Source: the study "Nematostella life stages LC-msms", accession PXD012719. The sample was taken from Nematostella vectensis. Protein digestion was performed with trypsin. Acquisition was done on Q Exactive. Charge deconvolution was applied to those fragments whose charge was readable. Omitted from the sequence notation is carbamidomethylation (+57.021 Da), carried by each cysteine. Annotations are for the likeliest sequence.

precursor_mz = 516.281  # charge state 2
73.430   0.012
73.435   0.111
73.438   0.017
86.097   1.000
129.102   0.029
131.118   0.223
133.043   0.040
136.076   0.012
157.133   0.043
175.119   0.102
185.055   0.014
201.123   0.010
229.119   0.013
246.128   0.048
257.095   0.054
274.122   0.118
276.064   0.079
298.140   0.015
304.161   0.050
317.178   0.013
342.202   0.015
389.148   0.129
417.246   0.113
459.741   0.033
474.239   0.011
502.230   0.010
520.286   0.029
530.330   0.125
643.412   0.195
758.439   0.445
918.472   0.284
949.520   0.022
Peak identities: 175.119 [y(1)] | 304.161 [y(2)] | 417.246 [y(3)] | 530.330 [y(4)] | 643.412 [y(5)] | 758.439 [y(6)] | 918.472 [y(7)] | 459.741 [y(7)^2] | 274.122 [b(2)] | 389.148 [b(3)] | 502.230 [b(4)] | 246.128 [a(2)] | 474.239 [a(4)] | 201.123 [int. DL-CO] | 229.119 [int. DL] | 276.064 [int. CD] | 342.202 [int. DLL] | 86.097 [immonium L/I] | 133.043 [immonium C(cam)]
Matches:
  ICDLLLER (prob. 0.99)
PTMs: only the fixed ones | Molecular formula: C44H78N12O14S | Neutral mass: 1030.547 Da | Residues the ladder does not order: none